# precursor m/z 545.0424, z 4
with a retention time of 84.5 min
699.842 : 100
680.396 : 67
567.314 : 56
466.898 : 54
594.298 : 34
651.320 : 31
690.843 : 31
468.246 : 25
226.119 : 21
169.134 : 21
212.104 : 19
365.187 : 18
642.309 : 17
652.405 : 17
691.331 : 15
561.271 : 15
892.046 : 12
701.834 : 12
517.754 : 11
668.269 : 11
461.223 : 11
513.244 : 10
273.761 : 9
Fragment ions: a2 169.13; internal-PN 212.10; internal-PQ 226.12; y3 365.19; y12 3+ 466.90; internal-PQLE 468.25; b5 567.31; y10 2+ 594.30; y11-H2O 2+ 642.31; y11 2+ 651.32; a6 652.41; b6 680.40; y12-H2O 2+ 690.84; y12-NH3 2+ 691.33; y12 2+ 699.84
Proposed peptide: VPQLEIVPNSAEERLHSMK 90%
Modifications: none
Formula: C94H157N27O30S
Error: +4.3 ppm
Cleavages seen: 6 of 18
Protein: Alpha-S1-casein (CSN1S1, P02662)
Protein positions: 121-139
Taxon: Bos taurus
Residues the ladder does not order: V1-E5, S10-H16, S17-K19

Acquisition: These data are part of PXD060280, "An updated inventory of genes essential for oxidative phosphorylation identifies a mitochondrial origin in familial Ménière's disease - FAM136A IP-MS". Taxon: Homo sapiens. Cleaved with trypsin. Which instrument and fragmentation? Orbitrap Exploris 480 and HCD.